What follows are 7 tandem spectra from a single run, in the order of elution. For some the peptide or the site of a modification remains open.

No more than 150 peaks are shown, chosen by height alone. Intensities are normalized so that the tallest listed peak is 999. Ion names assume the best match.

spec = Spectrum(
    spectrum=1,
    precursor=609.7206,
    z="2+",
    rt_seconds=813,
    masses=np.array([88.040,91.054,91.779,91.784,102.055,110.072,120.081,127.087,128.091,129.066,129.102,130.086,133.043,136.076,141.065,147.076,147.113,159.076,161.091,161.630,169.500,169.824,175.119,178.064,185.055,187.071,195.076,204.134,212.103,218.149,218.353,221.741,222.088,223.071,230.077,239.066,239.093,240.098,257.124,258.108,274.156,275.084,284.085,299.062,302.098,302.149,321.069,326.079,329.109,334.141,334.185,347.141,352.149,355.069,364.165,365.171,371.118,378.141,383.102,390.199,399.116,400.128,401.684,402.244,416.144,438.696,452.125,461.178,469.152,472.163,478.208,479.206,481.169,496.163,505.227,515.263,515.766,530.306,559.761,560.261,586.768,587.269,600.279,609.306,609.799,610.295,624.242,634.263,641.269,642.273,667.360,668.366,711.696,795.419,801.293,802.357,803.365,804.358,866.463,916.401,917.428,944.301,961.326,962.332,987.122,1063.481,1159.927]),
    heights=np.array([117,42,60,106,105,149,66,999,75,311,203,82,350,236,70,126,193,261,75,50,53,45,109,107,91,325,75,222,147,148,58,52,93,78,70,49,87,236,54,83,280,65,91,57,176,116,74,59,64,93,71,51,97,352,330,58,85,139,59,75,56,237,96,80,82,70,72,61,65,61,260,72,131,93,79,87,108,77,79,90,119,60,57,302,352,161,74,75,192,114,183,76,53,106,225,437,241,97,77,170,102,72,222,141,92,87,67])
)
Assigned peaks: 147.11 y1 +K, 204.13 y2 +G, 364.17 y3 +C(+57.02), 478.21 y4 +N, 641.27 y5 +Y, 801.29 y6 +C(+57.02), 961.33 y7 +C(+57.02), 481.17 y7++, 258.11 b2 +EQ, 129.10 y1-H2O, 130.09 y1-NH3, 347.14 y3-NH3, 461.18 y4-NH3, 624.24 y5-NH3, 944.30 y7-NH3, 240.10 b2-H2O, 400.13 b3-H2O, 102.06 a1, 133.04 immonium C(cam), 136.08 immonium Y, 365.17 y3 isotope, 642.27 y5 isotope, 962.33 y7 isotope
Match: EQC(+57.02)C(+57.02)YNC(+57.02)GK [0.99]
Modifications: carbamidomethylation on C3, carbamidomethylation on C4 and carbamidomethylation on C7
Source protein: CCHC-type zinc finger nucleic acid binding protein (Cnbp, P53996)
Neutral mass: 1217.427 Da

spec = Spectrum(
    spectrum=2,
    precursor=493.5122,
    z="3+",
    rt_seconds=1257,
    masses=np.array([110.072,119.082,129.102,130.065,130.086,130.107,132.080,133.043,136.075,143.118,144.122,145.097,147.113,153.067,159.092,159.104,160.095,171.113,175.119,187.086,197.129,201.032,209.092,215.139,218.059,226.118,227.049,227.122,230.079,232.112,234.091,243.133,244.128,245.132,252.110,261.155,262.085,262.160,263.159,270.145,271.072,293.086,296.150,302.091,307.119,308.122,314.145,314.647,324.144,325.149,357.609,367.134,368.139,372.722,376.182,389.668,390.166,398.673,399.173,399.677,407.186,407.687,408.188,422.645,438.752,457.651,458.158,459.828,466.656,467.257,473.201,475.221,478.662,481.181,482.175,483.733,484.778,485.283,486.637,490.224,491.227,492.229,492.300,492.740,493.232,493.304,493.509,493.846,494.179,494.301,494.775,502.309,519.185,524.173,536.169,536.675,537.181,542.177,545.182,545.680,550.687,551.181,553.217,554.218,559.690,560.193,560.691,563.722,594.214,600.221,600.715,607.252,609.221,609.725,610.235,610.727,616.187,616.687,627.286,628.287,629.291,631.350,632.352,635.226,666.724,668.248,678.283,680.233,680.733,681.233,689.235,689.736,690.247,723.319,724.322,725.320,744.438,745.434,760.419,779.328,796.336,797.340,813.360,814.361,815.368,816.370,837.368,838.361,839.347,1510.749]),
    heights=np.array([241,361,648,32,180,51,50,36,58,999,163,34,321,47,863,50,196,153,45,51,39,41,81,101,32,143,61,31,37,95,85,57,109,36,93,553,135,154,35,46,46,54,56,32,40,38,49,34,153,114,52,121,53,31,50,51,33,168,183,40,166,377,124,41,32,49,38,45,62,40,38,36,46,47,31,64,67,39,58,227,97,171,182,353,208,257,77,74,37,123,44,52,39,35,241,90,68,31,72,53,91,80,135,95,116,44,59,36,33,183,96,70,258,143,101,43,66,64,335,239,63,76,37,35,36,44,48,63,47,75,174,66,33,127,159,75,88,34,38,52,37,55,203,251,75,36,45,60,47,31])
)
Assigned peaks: 147.11 y1 +K, 607.25 y5, 678.28 y6 +A, 466.66 y8++ +E(+37.95)S, 524.17 y9++ +D, 559.69 y10++ +A, 609.22 y11++ +V, 689.24 y12++ +C(+57.02), 459.83 y12+++, 262.09 b2 +TC(+57.02), 129.10 y1-H2O, 130.09 y1-NH3, 244.13 y2-H2O, 519.19 y4-NH3, 457.65 y8-H2O++, 550.69 y10-H2O++, 551.18 y10-NH3++, 600.22 y11-H2O++, 600.72 y11-NH3++, 680.23 y12-H2O++, 234.09 a2, 493.51 prec+++, 133.04 immonium C(cam), 130.11 y1-H2O isotope, 245.13 y2-H2O isotope, 493.85 prec+++ isotope, 494.18 prec+++ 2nd isotope, 560.19 y10++ isotope, 560.69 y10++ 2nd isotope, 609.73 y11++ isotope, 680.73 y12-H2O++ isotope, 681.23 y12-H2O++ 2nd isotope, 689.74 y12++ isotope
Match: TC(+57.02)VADESAANC(+57.02)DK, carrying a calcium ion in place of two protons (+37.947 Da) at an undetermined site [0.90]
Source protein: Albumin (Alb, P07724)
Neutral mass: 1477.515 Da

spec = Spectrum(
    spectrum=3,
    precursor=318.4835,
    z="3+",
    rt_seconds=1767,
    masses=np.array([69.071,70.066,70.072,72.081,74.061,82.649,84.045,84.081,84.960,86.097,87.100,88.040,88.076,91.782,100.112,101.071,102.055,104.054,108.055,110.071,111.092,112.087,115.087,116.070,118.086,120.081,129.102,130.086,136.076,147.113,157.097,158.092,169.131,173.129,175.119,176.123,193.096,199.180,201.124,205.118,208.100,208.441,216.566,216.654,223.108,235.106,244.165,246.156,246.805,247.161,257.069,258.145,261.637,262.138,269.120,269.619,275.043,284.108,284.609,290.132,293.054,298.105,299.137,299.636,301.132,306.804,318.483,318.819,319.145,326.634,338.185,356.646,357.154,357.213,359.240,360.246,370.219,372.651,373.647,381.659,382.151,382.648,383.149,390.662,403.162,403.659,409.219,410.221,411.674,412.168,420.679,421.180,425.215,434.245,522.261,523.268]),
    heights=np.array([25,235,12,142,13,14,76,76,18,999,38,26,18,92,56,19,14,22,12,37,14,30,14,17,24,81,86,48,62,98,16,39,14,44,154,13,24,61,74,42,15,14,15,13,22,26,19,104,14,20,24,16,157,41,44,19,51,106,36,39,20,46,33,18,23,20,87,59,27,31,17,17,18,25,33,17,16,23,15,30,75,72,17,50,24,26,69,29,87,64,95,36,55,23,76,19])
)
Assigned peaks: 175.12 y1 +R, 246.16 y2 +A, 359.24 y3 +I, 299.14 y5++ +AE(+37.95), 356.65 y6++ +D, 420.68 y7++ +Q, 158.09 y1-NH3, 290.13 y5-H2O++, 411.67 y7-H2O++, 412.17 y7-NH3++, 318.48 prec+++, 84.05 immonium Q-NH3, 86.10 immonium L/I, 88.04 immonium D, 101.07 immonium Q, 112.09 immonium R-NH3, 87.10 immonium L/I isotope, 176.12 y1 isotope, 247.16 y2 isotope, 299.64 y5++ isotope, 318.82 prec+++ isotope, 360.25 y3 isotope, 421.18 y7++ isotope
Match: LQDAEIAR + a calcium ion in place of two protons (+37.947 Da) (site open) [0.90]
Source protein: Protein S100-A6 (S100a6, P14069)
Neutral mass: 952.429 Da

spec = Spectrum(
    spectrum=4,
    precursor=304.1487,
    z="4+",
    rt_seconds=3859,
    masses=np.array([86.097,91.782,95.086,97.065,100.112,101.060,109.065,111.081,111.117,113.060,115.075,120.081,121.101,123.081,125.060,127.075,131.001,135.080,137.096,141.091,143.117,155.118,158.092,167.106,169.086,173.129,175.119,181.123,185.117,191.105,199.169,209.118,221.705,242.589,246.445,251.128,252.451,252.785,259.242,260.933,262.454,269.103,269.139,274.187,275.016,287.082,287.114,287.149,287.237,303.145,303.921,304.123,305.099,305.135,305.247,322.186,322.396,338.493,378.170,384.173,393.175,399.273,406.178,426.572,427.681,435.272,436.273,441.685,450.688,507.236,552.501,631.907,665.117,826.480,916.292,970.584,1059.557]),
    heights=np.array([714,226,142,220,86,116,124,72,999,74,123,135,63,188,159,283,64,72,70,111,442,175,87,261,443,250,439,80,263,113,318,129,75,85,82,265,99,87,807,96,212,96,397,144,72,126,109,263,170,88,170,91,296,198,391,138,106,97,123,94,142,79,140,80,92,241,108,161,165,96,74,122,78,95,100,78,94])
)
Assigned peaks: 175.12 y1 +R, 274.19 y2 +V, 393.18 y7++, 450.69 y8++ +D, 507.24 y9++ +L, 158.09 y1-NH3, 384.17 y7-H2O++, 441.69 y8-H2O++, 173.13 a2, 86.10 immonium L/I
Match: TVLDSGISEVR, carrying a calcium ion in place of two protons (+37.947 Da) at an undetermined site [0.65]; alternatively none of these [0.35]
Neutral mass: 1212.566 Da

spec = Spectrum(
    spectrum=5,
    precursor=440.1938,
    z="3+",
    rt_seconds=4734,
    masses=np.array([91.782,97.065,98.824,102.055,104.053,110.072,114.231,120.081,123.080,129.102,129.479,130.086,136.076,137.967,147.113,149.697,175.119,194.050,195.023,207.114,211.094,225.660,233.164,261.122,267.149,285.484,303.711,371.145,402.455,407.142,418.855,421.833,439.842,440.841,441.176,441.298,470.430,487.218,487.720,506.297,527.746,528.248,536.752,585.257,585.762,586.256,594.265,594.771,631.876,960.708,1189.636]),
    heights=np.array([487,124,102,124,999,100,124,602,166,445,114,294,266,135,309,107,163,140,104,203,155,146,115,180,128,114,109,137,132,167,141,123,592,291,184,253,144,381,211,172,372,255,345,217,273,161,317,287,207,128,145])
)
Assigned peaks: 147.11 y1 +K, 506.30 y4 +PYV, 487.22 y9++, 536.75 y10++ +V, 594.27 y11++ +D, 129.10 y1-H2O, 130.09 y1-NH3, 527.75 y10-H2O++, 585.26 y11-H2O++, 261.12 int PY, 104.05 immonium M, 136.08 immonium Y, 487.72 y9++ isotope, 528.25 y10-H2O++ isotope, 585.76 y11-H2O++ isotope, 594.77 y11++ isotope
Match: MDVGGLSDPYVK and a calcium ion in place of two protons (+37.947 Da), position not fixed by the fragments [0.40]; alternatively none of these [0.60]
Neutral mass: 1317.560 Da

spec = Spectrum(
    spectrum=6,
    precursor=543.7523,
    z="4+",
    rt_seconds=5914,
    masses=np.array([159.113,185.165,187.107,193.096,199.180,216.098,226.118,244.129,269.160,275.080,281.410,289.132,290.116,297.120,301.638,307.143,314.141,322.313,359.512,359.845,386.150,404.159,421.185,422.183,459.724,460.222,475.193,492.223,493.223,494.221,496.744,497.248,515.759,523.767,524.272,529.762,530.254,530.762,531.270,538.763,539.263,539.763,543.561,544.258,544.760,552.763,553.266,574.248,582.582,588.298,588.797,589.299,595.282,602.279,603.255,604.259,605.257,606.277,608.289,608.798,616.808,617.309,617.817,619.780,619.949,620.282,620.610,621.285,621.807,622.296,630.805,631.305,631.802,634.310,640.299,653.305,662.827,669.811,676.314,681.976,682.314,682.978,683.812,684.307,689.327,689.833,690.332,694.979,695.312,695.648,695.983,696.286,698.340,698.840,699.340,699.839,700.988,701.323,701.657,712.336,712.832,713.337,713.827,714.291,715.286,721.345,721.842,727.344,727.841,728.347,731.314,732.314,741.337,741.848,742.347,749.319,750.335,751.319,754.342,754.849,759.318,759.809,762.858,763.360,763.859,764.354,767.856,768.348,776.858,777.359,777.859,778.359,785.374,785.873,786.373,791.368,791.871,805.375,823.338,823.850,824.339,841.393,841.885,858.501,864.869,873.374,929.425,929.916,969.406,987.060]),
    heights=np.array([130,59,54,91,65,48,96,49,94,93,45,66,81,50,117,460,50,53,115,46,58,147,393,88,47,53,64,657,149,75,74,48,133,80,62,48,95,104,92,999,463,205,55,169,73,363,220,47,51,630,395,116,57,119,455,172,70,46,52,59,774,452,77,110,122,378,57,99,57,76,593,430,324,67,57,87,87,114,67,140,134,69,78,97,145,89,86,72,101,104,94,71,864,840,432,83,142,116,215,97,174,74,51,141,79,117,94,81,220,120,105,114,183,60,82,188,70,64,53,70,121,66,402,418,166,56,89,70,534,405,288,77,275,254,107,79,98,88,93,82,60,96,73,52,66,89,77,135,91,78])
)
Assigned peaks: none made
Match: no reliable match
Neutral mass: 2170.980 Da

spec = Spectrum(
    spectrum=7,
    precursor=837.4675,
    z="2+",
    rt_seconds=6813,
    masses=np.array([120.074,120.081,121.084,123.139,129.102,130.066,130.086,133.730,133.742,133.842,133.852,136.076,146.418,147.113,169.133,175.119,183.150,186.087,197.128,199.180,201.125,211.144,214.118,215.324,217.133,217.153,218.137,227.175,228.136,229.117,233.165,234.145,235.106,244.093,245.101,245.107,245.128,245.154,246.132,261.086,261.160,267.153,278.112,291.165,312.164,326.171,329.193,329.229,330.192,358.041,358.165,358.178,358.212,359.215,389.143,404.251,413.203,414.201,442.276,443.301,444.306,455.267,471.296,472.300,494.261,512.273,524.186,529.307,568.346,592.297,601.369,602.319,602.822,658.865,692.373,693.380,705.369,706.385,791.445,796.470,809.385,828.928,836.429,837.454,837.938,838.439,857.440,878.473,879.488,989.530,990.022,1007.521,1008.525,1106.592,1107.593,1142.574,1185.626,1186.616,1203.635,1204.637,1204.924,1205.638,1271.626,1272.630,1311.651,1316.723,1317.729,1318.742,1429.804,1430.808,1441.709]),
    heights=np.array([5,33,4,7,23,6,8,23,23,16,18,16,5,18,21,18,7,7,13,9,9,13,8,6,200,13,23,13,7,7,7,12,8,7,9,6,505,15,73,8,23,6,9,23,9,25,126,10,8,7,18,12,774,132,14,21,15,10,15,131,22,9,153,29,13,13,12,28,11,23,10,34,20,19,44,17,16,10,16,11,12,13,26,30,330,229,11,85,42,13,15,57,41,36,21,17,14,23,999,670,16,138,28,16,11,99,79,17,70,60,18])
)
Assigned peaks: 175.12 y1 +R, 329.19 y3 +PG, 442.28 y4 +I, 529.31 y5 +S, 692.37 y6 +Y, 791.45 y7 +V, 878.47 y8 +S, 1007.52 y9 +E, 1106.59 y10 +V, 1203.64 y11 +P, 602.32 y11++, 1316.72 y12 +L, 658.87 y12++, 1429.80 y13 +L, 245.13 b2 +PF, 358.21 b3 +L, 471.30 b4 +L, 568.35 b5 +P, 796.47 b7 +VE, 312.16 y3-NH3, 1185.63 y11-H2O, 1186.62 y11-NH3, 217.13 a2, 443.30 a4, 169.13 int PV-CO, 183.15 int LP-CO, 197.13 int PV, 199.18 int LL-CO, 201.13 int SI, 211.14 int LP, 227.18 int LL, 229.12 int VE, 233.17 int FL-CO, 261.16 int FL, 326.17 int PVE, 413.20 int PVES, 512.27 int PVESV, 120.08 immonium F, 136.08 immonium Y, 121.08 immonium F isotope, 218.14 a2 isotope, 246.13 b2 isotope, 359.22 b3 isotope, 444.31 a4 isotope, 472.30 b4 isotope, 602.82 y11++ isotope, 693.38 y6 isotope, 1008.53 y9 isotope, 1107.59 y10 isotope, 1204.64 y11 isotope, 1205.64 y11 2nd isotope, 1317.73 y12 isotope, 1318.74 y12 2nd isotope, 1430.81 y13 isotope
Match: PFLLPVESVYSIPGR [0.99]
Modifications: none
Source protein: Elongation factor Tu, mitochondrial (Tufm, Q8BFR5)
Neutral mass: 1672.920 Da

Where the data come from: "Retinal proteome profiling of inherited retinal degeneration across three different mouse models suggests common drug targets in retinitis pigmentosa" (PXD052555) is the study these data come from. The sample comes from Mus musculus. Frozen retinas ground in liquid nitrogen, lysed in SDC buffer, reduced with TCEP, alkylated with chloroacetamide, digested with Lys-C and trypsin, desalted on C18; label-free DDA LC-MS/MS on Q Exactive, MaxQuant/MaxLFQ quantification. Conditions of this sample: material: retina; genotype: Pde6b rd10 homozygous; health: retinitis pigmentosa model; time: postnatal day 38; setting: dark rearing to postnatal day 28, then cyclic light rearing for 9 days; sex: female. Proteolysis was carried out with trypsin. Instrument = Q Exactive; fragmentation = HCD.